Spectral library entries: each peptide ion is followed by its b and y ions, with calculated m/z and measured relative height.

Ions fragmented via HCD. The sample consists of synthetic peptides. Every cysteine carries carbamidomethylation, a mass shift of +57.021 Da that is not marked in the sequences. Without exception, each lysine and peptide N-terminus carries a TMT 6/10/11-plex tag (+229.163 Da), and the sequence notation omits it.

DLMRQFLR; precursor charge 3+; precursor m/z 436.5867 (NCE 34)
175.119 839 y(1)
218.139 20 y(3)^2
288.203 170 y(2)
345.197 829 b(1)
360.219 50 y(5)^2
373.215 390 b(4)^2
425.739 90 y(6)^2
435.271 330 y(3)
437.244 999 b(5)^2
458.281 849 b(2)
482.281 899 y(7)^2
510.779 360 b(6)^2
563.330 460 y(4)
567.321 210 b(7)^2
589.322 300 b(3)
745.423 50 b(4)
1020.550 10 b(6)

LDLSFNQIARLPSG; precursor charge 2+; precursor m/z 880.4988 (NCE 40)
163.071 20 y(2)
260.124 360 y(3)
343.254 270 b(1)
373.208 40 y(4)
458.281 999 b(2)
529.309 70 y(5)
571.365 240 b(3)
600.346 150 y(6)
658.397 400 b(4)
694.398 220 b(10)^2
713.430 70 y(7)
750.940 20 b(11)^2
805.466 220 b(5)
841.489 80 y(8)
919.509 270 b(6)
955.532 90 y(9)
1047.567 290 b(7)
1102.600 80 y(10)
1160.651 70 b(8)
1189.632 150 y(11)
1231.688 80 b(9)
1302.716 460 y(12)
1417.743 120 y(13)

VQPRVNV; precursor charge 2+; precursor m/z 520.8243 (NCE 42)
118.086 37 y(1)
232.129 111 y(2)
329.239 395 b(1)
355.729 382 b(4)^2
405.263 37 b(5)^2
457.297 999 b(2)
462.285 37 b(6)^2
554.350 25 b(3)
584.352 185 y(5)
712.410 173 y(6)

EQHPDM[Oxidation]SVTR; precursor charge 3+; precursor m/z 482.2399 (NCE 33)
175.119 150 y(1)
276.167 40 y(2)
312.669 270 b(3)^2
359.213 220 b(1)
361.195 20 b(4)^2
375.235 60 y(3)
411.195 979 y(7)^2
418.709 310 b(5)^2
462.267 180 y(4)
487.271 759 b(2)
492.226 30 b(6)^2
535.742 40 b(7)^2
609.302 180 y(5)
624.330 999 b(3)
724.329 240 y(6)
821.382 200 y(7)